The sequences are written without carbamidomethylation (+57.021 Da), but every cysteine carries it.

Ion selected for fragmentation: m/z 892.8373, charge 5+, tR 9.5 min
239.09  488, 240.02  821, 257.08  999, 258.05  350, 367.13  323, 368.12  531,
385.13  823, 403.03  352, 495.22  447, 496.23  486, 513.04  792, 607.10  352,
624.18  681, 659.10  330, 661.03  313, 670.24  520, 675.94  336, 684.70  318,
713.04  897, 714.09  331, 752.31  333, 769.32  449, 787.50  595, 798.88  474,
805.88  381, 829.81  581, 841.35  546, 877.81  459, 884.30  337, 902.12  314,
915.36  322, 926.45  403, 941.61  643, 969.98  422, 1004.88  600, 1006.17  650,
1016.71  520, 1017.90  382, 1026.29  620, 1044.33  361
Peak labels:
403.03 → y3
787.50 → y6
841.35 → b20+++
915.36 → y7
Peptide call: TNLHLQIHHHHQQQQQQQQQQQQQQQQQQQQQQQK
Estimated confidence: 90%
Next best: n/a
Modified residues: none; Formula: C182H287N71O62; Calculated mass: 4459.1487 Da; Bonds covered: 4 of 34; Source protein: Smrter, isoform G (Smr, M9PGZ8); Position in protein: 212-246; Neutral mass: 4459.150 Da

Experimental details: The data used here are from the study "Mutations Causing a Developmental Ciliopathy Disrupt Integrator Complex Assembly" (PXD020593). Species listed for the study: Drosophila melanogaster and Homo sapiens. Proteolytic enzyme: trypsin. Spectra from Orbitrap Fusion. Fragment masses are of low resolution, good to about 0.5 m/z.